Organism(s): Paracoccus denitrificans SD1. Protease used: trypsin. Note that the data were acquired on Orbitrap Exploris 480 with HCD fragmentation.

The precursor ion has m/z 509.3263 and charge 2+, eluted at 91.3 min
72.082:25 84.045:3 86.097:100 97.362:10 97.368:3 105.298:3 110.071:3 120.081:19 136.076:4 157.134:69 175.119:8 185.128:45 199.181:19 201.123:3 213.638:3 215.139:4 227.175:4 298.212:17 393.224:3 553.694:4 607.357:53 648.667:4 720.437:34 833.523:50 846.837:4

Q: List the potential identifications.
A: AILITLFAR (secure, 99%)

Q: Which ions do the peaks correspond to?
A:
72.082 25 n/a
84.045 3 n/a
86.097 100 Imm-L/I
97.362 10 n/a
97.368 3 n/a
105.298 3 n/a
110.071 3 n/a
120.081 19 Imm-F
136.076 4 n/a
157.134 69 a2
175.119 8 y1
185.128 45 b2
199.181 19 internal IL-CO
201.123 3 n/a
213.638 3 n/a
215.139 4 internal IT
227.175 4 internal IL
298.212 17 b3
393.224 3 y3
553.694 4 n/a
607.357 53 y5
648.667 4 n/a
720.437 34 y6
833.523 50 y7
846.837 4 n/a

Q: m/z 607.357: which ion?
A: What appears at m/z 607.357 is y5, namely the last 5 residues (TLFAR), charge 1+.